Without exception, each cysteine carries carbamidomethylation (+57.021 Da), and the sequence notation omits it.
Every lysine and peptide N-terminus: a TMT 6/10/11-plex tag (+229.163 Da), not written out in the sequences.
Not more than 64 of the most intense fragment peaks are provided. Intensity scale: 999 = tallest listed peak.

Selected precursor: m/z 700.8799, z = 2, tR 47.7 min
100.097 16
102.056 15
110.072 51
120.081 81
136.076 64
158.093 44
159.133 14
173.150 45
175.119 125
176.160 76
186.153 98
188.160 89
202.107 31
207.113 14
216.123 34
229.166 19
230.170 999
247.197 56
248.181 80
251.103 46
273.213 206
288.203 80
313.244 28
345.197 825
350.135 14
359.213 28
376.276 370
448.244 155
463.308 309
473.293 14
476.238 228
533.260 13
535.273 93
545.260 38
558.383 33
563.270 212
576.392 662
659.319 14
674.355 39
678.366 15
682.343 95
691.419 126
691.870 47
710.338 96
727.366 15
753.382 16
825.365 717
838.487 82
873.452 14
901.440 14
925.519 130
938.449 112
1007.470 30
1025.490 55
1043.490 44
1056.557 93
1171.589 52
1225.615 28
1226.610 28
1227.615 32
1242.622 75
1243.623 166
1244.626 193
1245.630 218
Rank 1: DMSFDLSK
Conf.: almost certain, 99%
Not ruled out: n/a
Modifications: only the fixed ones
Formula: C56[13C]8H103N11[15N]2O19S
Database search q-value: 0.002
Order taken from the database: none
Peak labels: 120.08 (imm. F), 230.17 (whole tag), 345.20 (b1), 350.14 (internal-SFD), 376.28 (y1), 448.24 (a2), 463.31 (y2), 476.24 (b2), 535.27 (a3), 545.26 (b3-H2O), 558.38 (y3-H2O), 563.27 (b3), 576.39 (y3), 682.34 (a4), 691.42 (y4), 691.87 (prec-H2O^2), 710.34 (b4), 825.37 (b5), 838.49 (y5), 925.52 (y6), 938.45 (b6), 1007.47 (b7-H2O), 1025.49 (b7), 1056.56 (y7)

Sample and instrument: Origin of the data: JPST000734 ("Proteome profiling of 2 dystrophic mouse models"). The biological source of the sample is Mus musculus. Experimental condition: strain: C57BL/6 background; material: tibialis anterior muscle; health: mixed: healthy and Duchenne muscular dystrophy models; time: 80 weeks of age; multiplexed genotypes: wild type, mdx, mdx52 (3 mice each); fraction: IEF fraction 20. Enzymatic digestion was performed using trypsin. Fragmentation: HCD; instrument: Q Exactive.